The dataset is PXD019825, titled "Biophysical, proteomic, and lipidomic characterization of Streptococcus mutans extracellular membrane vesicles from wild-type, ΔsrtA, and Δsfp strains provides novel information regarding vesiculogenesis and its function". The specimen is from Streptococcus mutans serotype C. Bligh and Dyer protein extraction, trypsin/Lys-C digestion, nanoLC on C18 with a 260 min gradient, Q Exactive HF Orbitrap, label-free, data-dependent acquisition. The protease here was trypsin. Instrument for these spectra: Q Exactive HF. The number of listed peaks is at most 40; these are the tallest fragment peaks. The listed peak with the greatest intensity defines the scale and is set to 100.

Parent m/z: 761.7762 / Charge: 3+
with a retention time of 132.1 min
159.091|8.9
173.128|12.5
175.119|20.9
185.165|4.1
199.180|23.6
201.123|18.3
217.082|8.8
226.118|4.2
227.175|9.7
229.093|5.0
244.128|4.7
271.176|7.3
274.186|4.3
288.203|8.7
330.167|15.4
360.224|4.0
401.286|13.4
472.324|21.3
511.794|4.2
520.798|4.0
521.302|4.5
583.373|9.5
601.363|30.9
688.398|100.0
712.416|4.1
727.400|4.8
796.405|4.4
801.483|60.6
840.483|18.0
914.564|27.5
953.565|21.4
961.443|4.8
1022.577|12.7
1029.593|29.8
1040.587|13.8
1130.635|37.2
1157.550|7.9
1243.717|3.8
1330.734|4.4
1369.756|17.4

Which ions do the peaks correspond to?
175.119 y1 +R; 288.203 y2 +I; 401.286 y3 +I; 472.324 y4 +A; 601.363 y5 +E; 688.398 y6 +S; 801.483 y7 +I; 914.564 y8 +L; 1029.593 y9 +D; 1130.635 y10 +T; 1243.717 y11 +I; 227.175 b2 +LI; 583.373 b5 +DKI; 712.416 b6 +E; 840.483 b7 +Q; 953.565 b8 +I; 1040.587 b9 +S; 520.798 b9²⁺; 1369.756 b12 +ITD; 271.176 y2-NH3; 1022.577 b9-H2O; 511.794 b9-H2O²⁺; 199.180 a2; 173.128 int(IS-CO); 201.123 int(IS); 217.082 int(TD); 244.128 int(DK); 330.167 int(ITD); 521.302 b9²⁺ 13C

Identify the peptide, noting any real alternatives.
1) LIDKIEQISITDLISEAIIR (confidence 99%)